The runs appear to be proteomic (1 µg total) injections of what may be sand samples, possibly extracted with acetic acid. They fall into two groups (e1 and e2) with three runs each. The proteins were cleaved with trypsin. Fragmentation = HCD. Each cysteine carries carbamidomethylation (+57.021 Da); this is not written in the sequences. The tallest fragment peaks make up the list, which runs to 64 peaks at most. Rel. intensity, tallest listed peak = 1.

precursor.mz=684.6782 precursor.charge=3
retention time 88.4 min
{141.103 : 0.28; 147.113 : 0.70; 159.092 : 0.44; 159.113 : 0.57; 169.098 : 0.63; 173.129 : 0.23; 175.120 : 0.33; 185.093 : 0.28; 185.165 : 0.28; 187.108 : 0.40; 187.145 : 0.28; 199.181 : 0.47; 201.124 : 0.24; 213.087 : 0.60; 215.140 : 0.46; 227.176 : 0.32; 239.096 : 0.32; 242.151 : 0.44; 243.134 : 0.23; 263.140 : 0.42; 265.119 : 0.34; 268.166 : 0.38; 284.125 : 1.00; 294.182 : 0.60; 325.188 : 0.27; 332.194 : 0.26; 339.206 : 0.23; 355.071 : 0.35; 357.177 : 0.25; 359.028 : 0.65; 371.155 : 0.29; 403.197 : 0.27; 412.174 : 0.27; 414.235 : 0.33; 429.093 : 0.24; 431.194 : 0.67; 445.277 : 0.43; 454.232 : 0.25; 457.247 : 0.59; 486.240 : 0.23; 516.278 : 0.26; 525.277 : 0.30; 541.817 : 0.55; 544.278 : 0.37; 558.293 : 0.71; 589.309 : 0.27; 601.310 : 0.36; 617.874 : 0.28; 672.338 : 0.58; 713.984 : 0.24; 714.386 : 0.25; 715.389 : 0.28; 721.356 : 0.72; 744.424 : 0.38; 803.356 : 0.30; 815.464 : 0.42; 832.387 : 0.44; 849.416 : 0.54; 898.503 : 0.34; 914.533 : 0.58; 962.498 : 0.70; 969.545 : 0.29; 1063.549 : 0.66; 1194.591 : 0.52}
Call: VSPDAFLQMTLQYTYFK [0.99]
Modifications: none | Formula: C97H142N20O27S | Calculated mass: 2051.0074 Da | Precursor mass error: +2.6 ppm | Matched intensity: 41% | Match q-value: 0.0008 | Order not fixed by the main ion series: V1-S2, P3-Q8
Annotated peaks:
{141.103 : 0.28 = none; 147.113 : 0.70 = y1+; 159.092 : 0.44 = none; 159.113 : 0.57 = a2+; 169.098 : 0.63 = b2-H2O+; 173.129 : 0.23 = none; 175.120 : 0.33 = none; 185.093 : 0.28 = none; 185.165 : 0.28 = none; 187.108 : 0.40 = b2+; 187.145 : 0.28 = none; 199.181 : 0.47 = none; 201.124 : 0.24 = none; 213.087 : 0.60 = none; 215.140 : 0.46 = none; 227.176 : 0.32 = none; 239.096 : 0.32 = none; 242.151 : 0.44 = none; 243.134 : 0.23 = none; 263.140 : 0.42 = none; 265.119 : 0.34 = none; 268.166 : 0.38 = none; 284.125 : 1.00 = PDA internal; 294.182 : 0.60 = y2+; 325.188 : 0.27 = none; 332.194 : 0.26 = none; 339.206 : 0.23 = none; 355.071 : 0.35 = none; 357.177 : 0.25 = none; 359.028 : 0.65 = none; 371.155 : 0.29 = SPDA internal; 403.197 : 0.27 = none; 412.174 : 0.27 = none; 414.235 : 0.33 = none; 429.093 : 0.24 = none; 431.194 : 0.67 = PDAF internal; 445.277 : 0.43 = none; 454.232 : 0.25 = none; 457.247 : 0.59 = y3+; 486.240 : 0.23 = none; 516.278 : 0.26 = none; 525.277 : 0.30 = none; 541.817 : 0.55 = none; 544.278 : 0.37 = PDAFL internal; 558.293 : 0.71 = y4+; 589.309 : 0.27 = none; 601.310 : 0.36 = none; 617.874 : 0.28 = none; 672.338 : 0.58 = PDAFLQ internal; 713.984 : 0.24 = none; 714.386 : 0.25 = none; 715.389 : 0.28 = none; 721.356 : 0.72 = y5+; 744.424 : 0.38 = none; 803.356 : 0.30 = none; 815.464 : 0.42 = none; 832.387 : 0.44 = y6-NH3+; 849.416 : 0.54 = y6+; 898.503 : 0.34 = none; 914.533 : 0.58 = none; 962.498 : 0.70 = y7+; 969.545 : 0.29 = none; 1063.549 : 0.66 = y8+; 1194.591 : 0.52 = y9+}
Likely interfering peptide: LLEMNLLAAPAVADAILANK [z=3] - b2+ (227.176) | y3+ (332.194) | y4+ (445.277) | b6+ (714.386) | y7+ (744.424) | y8+ (815.464) | b8+ (898.503) | y9+ (914.533) | b9+ (969.545)